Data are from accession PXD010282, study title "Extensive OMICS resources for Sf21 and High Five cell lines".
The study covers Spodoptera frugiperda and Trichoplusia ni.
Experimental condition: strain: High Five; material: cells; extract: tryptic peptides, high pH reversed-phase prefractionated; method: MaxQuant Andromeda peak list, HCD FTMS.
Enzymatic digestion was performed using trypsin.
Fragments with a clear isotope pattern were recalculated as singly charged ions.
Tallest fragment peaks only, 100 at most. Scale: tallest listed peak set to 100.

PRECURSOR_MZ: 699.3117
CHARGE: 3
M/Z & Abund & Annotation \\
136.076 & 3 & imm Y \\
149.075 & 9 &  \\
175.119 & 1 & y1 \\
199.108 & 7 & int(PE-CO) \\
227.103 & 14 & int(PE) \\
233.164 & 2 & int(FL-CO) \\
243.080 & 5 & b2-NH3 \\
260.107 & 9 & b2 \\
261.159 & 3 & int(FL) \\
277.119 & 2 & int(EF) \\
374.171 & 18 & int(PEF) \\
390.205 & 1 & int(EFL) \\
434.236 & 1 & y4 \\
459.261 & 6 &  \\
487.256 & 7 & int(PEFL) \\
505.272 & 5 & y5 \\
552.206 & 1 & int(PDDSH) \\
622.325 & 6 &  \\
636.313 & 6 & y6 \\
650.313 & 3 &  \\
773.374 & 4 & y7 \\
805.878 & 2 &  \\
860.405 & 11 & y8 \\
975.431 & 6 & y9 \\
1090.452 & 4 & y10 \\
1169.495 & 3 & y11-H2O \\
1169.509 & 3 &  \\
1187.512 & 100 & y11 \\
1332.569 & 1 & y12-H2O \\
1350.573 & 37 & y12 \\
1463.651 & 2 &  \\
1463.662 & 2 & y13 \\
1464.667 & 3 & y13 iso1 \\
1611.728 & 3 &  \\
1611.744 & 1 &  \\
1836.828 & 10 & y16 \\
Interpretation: MQPEFLYPDDSHMASTAR
Probability correct: 99%
Molecular formula: C90H134N24O30S2; Theoretical neutral mass: 2094.9139 Da; Error: -0.3 ppm; Intensity explained: 89%; Cleavages seen: 12 of 17; Order taken from the database: M1-Q2, P3-F5, S15-A17